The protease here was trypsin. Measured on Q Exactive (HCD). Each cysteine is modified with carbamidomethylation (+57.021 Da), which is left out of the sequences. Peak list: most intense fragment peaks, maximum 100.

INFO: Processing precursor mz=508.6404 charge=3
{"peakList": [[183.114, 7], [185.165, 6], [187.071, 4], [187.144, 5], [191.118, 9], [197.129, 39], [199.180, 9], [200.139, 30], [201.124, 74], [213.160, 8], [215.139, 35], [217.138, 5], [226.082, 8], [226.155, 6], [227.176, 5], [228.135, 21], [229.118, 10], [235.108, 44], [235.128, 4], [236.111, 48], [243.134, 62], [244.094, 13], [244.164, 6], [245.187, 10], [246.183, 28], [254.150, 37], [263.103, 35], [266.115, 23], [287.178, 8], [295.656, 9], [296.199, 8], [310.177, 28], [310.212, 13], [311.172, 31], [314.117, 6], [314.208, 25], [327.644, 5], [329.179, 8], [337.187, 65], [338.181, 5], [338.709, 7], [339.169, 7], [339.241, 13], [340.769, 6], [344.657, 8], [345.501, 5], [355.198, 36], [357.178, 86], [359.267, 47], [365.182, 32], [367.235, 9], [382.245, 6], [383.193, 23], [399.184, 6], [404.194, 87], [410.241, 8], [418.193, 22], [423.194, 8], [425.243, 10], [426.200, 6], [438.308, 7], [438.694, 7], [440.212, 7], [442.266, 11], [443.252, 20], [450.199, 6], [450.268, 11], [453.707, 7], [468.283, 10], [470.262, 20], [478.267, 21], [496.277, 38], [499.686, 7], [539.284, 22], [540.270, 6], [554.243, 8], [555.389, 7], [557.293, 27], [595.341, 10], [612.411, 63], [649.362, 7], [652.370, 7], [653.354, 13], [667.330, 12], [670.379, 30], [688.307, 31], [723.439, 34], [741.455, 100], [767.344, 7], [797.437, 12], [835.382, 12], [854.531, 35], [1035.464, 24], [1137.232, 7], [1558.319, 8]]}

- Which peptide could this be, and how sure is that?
  TVLENIIEGPVIVK - high, 99%

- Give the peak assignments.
  741.455 [y7], 357.178 [internal-LEN], 201.124 [b2], 612.411 [y6], 359.267 [y3], 254.150 [internal-GPV], 854.531 [y8], 723.439 [y7-H2O], 670.379 [b6], 246.183 [y2], 557.293 [b5], 314.208 [b3], 383.193 [internal-EGPV], 539.284 [b5-H2O], 443.252 [b4], 470.262 [internal-LENI], 310.212 [internal-PVI], 653.354 [b6-NH3], 425.243 [b4-H2O], 367.235 [internal-GPVI], 296.199 [b3-H2O], 555.389 [y5], 652.370 [b6-H2O], 339.169 [internal-LEN-H2O], 183.114 [b2-H2O], 540.270 [b5-NH3]

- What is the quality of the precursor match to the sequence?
  Computed m/z 508.6396, giving +1.5 ppm error.

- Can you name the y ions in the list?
  y2, y3, y5, y6, y7 and y8.